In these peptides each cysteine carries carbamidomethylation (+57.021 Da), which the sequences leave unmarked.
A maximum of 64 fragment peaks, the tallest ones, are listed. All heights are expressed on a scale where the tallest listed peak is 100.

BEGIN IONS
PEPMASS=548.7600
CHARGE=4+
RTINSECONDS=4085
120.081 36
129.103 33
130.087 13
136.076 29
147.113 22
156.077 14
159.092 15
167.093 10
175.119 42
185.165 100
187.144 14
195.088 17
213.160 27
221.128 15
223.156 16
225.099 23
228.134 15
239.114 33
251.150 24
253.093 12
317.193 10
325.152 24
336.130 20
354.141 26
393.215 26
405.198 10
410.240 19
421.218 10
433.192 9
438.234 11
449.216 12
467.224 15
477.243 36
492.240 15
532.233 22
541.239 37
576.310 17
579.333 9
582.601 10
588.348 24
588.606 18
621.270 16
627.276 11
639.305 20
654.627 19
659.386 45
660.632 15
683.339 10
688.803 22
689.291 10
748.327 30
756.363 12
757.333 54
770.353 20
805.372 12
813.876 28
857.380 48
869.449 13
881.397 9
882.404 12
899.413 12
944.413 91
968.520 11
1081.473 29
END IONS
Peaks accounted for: y1 +R at 175.119, y3 +WM at 492.240, y4 +F at 639.305, y5 +M at 770.353, y6 +S at 857.380, y7 +S at 944.413, y8 +H at 1081.473, y8++ at 541.239, y11++ +TGH at 688.803, y12++ +H at 757.333, y13++ +I at 813.876, y14++ +H at 882.404, y14+++ at 588.606, y16+++ +TN[Deamidated] at 660.632, b2 +VL at 213.160, y8-H2O++ at 532.233, y12-H2O++ at 748.327, a2 at 185.165, int GH-CO at 167.093, int GH at 195.088, int HI-CO at 223.156, int HS at 225.099, int HT at 239.114, int HI at 251.150, int N[Deamidated]H at 253.093, int TN[Deamidated]H-H2O at 336.130, int TN[Deamidated]H at 354.141, int HTGH at 433.192, int LTN[Deamidated]H at 467.224, imm(F) at 120.081, imm(W) at 159.092
Candidate peptides: {"VLTN[Deamidated]HIHTGHHSSMFWMR": "90%", "VLTNHIHTGHHSSMFWMR at M+1": "10%"}
Calculated mass: 2191.0204 Da; Mass error: -4.3 ppm; Share of listed intensity explained: 62%; Bond coverage: 12 of 17; Source protein: Protein arginine N-methyltransferase 5 (PRMT5, O14744); Residues: 137-154; Species: Homo sapiens; Neutral mass: 2191.011 Da

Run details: Organism(s): Homo sapiens. The sample: run type: fraction series; strain: HEK293; material: cells; dose: 250 µg peptide; fraction: 06. Protease used: trypsin. These are HCD spectra.